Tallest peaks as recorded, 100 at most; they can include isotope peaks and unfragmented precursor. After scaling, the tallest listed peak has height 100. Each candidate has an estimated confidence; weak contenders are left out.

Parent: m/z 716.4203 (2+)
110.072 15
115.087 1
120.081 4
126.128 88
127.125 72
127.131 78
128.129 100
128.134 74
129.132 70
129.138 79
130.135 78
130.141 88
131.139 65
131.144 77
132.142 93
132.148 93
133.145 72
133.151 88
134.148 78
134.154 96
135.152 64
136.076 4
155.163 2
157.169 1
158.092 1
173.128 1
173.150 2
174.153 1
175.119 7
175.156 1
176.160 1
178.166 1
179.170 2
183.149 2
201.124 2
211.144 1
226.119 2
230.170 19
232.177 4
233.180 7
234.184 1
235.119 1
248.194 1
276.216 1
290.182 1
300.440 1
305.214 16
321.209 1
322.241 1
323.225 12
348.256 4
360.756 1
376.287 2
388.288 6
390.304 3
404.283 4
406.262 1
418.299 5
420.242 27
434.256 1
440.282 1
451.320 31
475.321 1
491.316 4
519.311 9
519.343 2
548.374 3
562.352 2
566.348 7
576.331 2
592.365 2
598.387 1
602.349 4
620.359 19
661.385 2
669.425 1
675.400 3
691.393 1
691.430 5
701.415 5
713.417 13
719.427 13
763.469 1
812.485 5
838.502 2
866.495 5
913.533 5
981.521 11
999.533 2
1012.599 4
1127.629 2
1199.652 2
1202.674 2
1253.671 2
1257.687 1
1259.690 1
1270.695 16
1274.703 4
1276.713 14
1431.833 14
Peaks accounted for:
y1 +K[TMTpro] 451.320
y2 +D 566.348
y3 +F 713.417
y4 +V 812.485
y5 +T 913.533
y6 +V 1012.599
b1 +[TMTpro]-D 420.242
b2 +V 519.311
b3 +T 620.359
b4 +V 719.427
b5 +F 866.495
b6 +D 981.521
b3-H2O 602.349
b4-H2O 701.415
a2 491.316
a3 592.365
a4 691.430
a5 838.502
precursor 1431.833
int. VT-CO 173.128
int. VT 201.124
immonium F 120.081
cleaved tag 305.214
reporter ion 126.128
reporter ion 127.125
reporter ion 127.131
reporter ion 128.129
reporter ion 128.134
reporter ion 129.132
reporter ion 129.138
reporter ion 130.135
reporter ion 130.141
reporter ion 131.139
reporter ion 131.144
reporter ion 132.142
reporter ion 132.148
reporter ion 133.145
reporter ion 133.151
reporter ion 134.148
reporter ion 134.154
reporter ion 135.152
Matches:
#1 [TMTpro]-DVTVFDK[TMTpro] | confident
Mods: a TMTpro tag on the N-terminus and a TMTpro tag on K7 | Calculated mass: 1430.8266 Da | Precursor mass error: -0.4 ppm | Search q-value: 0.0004 | Taxon: Homo sapiens | Residues the ladder does not order: none

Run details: The sample analysed here came from Homo sapiens. Digested with trypsin. MS used: Q Exactive HF-X. Fragments with a clear isotope pattern were recalculated as singly charged ions.